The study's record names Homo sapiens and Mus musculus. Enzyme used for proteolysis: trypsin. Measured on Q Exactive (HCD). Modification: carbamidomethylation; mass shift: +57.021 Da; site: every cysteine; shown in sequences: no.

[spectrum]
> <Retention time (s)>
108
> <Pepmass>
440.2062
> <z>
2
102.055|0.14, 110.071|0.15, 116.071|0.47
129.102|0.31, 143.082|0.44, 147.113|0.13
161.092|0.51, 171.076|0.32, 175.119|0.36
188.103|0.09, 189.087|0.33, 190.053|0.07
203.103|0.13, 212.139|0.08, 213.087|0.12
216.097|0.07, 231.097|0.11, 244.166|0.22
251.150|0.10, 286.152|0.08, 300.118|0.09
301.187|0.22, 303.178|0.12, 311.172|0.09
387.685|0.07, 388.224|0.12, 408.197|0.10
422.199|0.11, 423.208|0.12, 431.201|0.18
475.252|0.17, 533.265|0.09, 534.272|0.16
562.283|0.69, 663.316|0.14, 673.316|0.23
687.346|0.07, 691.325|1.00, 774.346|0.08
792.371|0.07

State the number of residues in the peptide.
A total of 9 residues.

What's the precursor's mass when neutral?
With 1.00728 as the proton mass, (m/z − 1.00728) × 2 = 878.398 Da.

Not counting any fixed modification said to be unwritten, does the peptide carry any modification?
Modifications to report: none.

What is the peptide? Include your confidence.
STESSSGPK (99%)

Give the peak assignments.
102.06 = imm(E), 129.10 = y1-H2O, 147.11 = y1, 161.09 = a2, 171.08 = b2-H2O, 189.09 = b2, 203.10 = int(TE-CO), 213.09 = int(TE-H2O), 231.10 = int(TE), 244.17 = y2, 300.12 = b3-H2O, 301.19 = y3, 387.69 = y8-H2O++, 431.20 = precursor-H2O++, 475.25 = y5, 562.28 = y6, 673.32 = y7-H2O, 691.33 = y7, 792.37 = y8

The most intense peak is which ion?
The identity of the m/z 691.325 peak is y7: the last 7 residues (ESSSGPK), charge 1+.